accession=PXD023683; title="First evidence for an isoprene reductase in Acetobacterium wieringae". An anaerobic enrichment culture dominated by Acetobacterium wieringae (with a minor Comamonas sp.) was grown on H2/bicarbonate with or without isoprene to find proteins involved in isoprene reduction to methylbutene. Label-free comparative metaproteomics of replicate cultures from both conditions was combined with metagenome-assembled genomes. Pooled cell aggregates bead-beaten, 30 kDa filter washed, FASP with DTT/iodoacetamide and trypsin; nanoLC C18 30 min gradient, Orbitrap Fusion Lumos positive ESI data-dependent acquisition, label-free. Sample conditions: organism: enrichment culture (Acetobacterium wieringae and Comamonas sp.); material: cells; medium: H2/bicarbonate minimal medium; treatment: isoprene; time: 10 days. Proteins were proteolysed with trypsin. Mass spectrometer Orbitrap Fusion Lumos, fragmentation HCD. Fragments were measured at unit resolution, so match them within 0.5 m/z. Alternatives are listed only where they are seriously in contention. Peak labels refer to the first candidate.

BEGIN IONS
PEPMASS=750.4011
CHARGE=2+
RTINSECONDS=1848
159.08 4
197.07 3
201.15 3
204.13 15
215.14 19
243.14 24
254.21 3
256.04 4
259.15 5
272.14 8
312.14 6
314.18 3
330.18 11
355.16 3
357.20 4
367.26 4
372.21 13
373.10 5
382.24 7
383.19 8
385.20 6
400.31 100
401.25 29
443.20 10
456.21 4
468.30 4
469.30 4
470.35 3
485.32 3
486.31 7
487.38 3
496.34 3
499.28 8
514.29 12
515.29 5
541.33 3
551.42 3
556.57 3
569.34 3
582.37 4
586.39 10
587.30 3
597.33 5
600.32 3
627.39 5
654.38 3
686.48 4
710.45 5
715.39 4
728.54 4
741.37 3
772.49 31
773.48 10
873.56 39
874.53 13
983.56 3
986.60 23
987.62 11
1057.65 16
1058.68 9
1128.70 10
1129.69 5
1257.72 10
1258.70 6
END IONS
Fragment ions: y2 = 204.13; a2 = 215.14; b2 = 243.14; b3 = 372.21; y4-H2O = 382.24; y4-NH3 = 383.19; y4 = 400.31; y4 13C = 401.25; b4 = 443.20; a5 = 486.31; b5-H2O = 496.34; y5 = 499.28; b5 = 514.29; b5 13C = 515.29; y6-NH3 = 569.34; y6 = 586.39; y6 13C = 587.30; b6 = 627.39; b7-H2O = 710.45; y7 = 715.39; b7 = 728.54; y8 = 772.49; y8 13C = 773.48; y9 = 873.56; y9 13C = 874.53; b10-H2O = 983.56; y10 = 986.60; y10 13C = 987.62; y11 = 1057.65; y11 13C = 1058.68; y12 = 1128.70; y12 13C = 1129.69; y13 = 1257.72; y13 13C = 1258.70
ID: IEEAALTGESVPVGK [0.99]
Calculated monoisotopic mass: 1498.7879 Da
Intensity explained: 80%
Order not fixed by the main ion series: I1-E2, P12-V13, G14-K15